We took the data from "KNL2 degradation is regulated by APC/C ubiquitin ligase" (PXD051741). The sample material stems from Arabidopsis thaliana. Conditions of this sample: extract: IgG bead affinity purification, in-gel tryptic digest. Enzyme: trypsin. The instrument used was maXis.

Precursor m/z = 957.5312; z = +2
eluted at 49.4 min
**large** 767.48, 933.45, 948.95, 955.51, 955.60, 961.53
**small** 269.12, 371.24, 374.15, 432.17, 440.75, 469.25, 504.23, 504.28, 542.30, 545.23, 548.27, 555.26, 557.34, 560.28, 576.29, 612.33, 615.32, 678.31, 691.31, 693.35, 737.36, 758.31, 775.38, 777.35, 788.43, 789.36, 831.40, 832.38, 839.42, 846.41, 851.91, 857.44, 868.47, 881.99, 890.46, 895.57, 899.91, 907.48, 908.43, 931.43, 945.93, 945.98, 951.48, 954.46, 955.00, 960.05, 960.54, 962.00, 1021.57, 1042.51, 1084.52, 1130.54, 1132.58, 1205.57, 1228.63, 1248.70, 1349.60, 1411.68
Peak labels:
mz,ion
767.48,y7
895.57,y8
371.24,y3
576.29,b5
557.34,y5
691.31,b6
1130.54,b10-NH3
Proposed sequence: MMLTVDQSLKPISVPVR
How sure: 0.90
Modifications: none | Elemental formula: C84H148N22O24S2 | Explained intensity: 11% | Bond coverage: 6 of 16 | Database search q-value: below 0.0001 | Residues whose order the peaks leave open: M1-V5, Q7-L9, P11-I12, S13-V14, P15-R17